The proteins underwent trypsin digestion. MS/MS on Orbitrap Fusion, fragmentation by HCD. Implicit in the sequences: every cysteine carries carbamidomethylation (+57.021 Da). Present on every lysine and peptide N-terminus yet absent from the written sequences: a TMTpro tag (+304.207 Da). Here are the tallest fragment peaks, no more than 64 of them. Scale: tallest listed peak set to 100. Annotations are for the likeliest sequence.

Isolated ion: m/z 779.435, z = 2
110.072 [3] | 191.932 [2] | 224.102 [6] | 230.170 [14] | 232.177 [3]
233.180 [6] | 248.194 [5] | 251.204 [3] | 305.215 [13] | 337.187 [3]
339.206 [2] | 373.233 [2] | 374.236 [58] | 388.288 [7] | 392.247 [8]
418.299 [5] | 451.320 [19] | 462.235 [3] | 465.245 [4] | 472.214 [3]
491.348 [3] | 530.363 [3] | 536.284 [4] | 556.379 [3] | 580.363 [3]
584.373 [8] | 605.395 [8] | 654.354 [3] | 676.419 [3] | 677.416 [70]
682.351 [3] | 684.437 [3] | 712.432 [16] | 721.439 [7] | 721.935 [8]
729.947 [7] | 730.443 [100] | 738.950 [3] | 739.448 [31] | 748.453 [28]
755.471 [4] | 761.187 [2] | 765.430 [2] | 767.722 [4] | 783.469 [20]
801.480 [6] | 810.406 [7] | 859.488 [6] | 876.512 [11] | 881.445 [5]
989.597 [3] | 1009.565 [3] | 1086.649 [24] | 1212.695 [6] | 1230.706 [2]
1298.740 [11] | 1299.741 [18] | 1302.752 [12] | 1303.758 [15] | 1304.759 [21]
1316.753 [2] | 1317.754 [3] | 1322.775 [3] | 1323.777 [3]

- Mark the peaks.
  451.32 y1 +K
580.36 y2 +E
677.42 y3 +P
748.45 y4 +A
876.51 y5 +Q
989.60 y6 +L
1086.65 y7 +P
472.21 b1 +S(+79.97)
682.35 b3 +PL
810.41 b4 +Q
881.45 b5 +A
859.49 y5-NH3
584.37 b3-H3PO4
712.43 b4-H3PO4
783.47 b5-H3PO4
1009.57 b7-H3PO4
654.35 a3
730.44 precursor-H3PO4^2
339.21 int(PLQ)
305.22 whole tag

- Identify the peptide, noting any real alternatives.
  S(+79.97)PLQAPEK
Estimated confidence: 99%
Next best: nothing close

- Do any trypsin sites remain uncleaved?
  Missed sites: 0.

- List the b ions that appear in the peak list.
  b1, b3, b4 and b5.